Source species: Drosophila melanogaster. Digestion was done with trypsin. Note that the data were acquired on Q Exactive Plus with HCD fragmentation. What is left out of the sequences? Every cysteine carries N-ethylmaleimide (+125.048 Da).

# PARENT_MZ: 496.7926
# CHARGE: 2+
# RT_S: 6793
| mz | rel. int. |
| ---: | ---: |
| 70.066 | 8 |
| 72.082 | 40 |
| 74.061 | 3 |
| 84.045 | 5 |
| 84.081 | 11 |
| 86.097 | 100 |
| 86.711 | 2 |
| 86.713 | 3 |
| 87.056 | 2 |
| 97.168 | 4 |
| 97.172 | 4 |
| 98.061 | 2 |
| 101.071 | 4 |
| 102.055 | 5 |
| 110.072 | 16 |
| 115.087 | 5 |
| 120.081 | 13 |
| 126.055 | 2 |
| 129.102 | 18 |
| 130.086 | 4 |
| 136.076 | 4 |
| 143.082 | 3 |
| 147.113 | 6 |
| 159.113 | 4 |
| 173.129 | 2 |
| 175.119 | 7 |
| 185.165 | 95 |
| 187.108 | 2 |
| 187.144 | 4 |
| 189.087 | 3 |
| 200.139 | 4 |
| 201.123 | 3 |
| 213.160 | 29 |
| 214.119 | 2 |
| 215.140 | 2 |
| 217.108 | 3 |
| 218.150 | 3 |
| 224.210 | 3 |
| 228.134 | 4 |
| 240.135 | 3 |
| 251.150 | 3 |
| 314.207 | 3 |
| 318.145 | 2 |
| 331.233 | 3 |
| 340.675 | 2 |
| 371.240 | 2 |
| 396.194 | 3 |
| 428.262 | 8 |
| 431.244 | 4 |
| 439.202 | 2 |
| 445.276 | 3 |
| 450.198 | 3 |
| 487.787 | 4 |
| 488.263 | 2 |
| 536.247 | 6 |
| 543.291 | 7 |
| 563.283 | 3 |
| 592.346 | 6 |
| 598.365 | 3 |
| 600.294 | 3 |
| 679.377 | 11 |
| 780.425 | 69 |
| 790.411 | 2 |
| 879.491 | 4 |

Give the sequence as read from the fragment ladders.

Charge 2+ and m/z 496.7926 put the neutral mass of the precursor at 991.571 Da.

We read the y series from the C-terminus, starting from water plus a proton (19.018):
y1 147.113: +128.095 = K
y2 218.150: +71.037 = A
y3 331.233: +113.083 = L/I
y4 445.276: +114.043 = N
y5 592.346: +147.070 = F
y6 679.377: +87.031 = S
y7 780.425: +101.048 = T
y8 879.491: +99.066 = V
Remaining mass between the last y ion and MH+: 113.09 = L/I

b series (read from the N-terminus; start 1.007, a proton):
b2 213.160: +212.153 = maybe L/I + V; order not shown
b3 314.207: +101.047 = T

With a calculated mass of 991.570 Da, LVTSFNLAK is the matched peptide. Caveat: nothing in these steps tells L from I.

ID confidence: 0.99
Peak assignments: 72.082 imm(V) | 74.061 imm(T) | 84.081 imm(K-NH3) | 86.097 imm(L/I) | 87.056 imm(N) | 120.081 imm(F) | 129.102 y1-H2O | 130.086 y1-NH3 | 147.113 y1 | 185.165 a2 | 189.087 internal TS | 200.139 y2-H2O | 201.123 y2-NH3 | 213.160 b2 | 218.150 y2 | 228.134 internal NL | 314.207 b3 | 331.233 y3 | 431.244 y8-H2O(2+) | 445.276 y4 | 450.198 internal TSFN | 487.787 prec-H2O(2+) | 592.346 y5 | 679.377 y6 | 780.425 y7 | 879.491 y8